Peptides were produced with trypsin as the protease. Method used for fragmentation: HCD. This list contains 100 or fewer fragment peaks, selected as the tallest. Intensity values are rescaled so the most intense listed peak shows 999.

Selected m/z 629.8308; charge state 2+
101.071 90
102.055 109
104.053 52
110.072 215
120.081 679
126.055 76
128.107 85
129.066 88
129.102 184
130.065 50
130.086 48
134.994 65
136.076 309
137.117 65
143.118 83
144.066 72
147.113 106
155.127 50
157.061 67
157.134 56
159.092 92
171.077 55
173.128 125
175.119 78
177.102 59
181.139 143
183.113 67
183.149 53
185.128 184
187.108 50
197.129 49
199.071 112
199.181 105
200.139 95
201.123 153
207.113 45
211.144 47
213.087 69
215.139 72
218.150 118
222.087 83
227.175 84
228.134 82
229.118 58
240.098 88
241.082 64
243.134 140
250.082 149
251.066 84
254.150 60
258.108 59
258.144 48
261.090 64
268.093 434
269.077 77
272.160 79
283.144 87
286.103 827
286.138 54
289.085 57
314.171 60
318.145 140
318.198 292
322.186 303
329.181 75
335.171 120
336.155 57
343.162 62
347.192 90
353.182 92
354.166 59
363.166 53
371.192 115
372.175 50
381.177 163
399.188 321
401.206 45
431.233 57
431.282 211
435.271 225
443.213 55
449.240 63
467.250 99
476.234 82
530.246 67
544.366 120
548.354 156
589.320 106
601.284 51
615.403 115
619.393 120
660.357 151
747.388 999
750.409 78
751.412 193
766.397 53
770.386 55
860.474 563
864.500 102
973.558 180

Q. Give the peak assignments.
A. 102.055 (immonium E), 129.102 (y1-H2O), 130.086 (y1-NH3), 144.066 (a1), 147.113 (y1), 200.139 (y2-H2O), 201.123 (y2-NH3), 218.150 (y2), 254.150 (int. ISA-H2O), 258.108 (a2), 268.093 (b2-H2O), 269.077 (b2-NH3), 272.160 (int. ISA), 286.103 (b2), 314.171 (int. ALE), 329.181 (y3-H2O), 347.192 (y3), 354.166 (int. LEE-H2O), 371.192 (a3), 372.175 (int. LEE), 381.177 (b3-H2O), 399.188 (b3), 401.206 (int. SALE), 443.213 (int. ALEE), 476.234 (y4), 589.320 (y5), 660.357 (y6), 747.388 (y7), 766.397 (b7-NH3), 860.474 (y8), 973.558 (y9)

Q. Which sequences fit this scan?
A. [Acetyl]-ENLISALEEAK
Match confidence: firm

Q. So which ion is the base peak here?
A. The ion observed at m/z 747.388 is y7. It represents the last 7 residues (SALEEAK), charge 1+.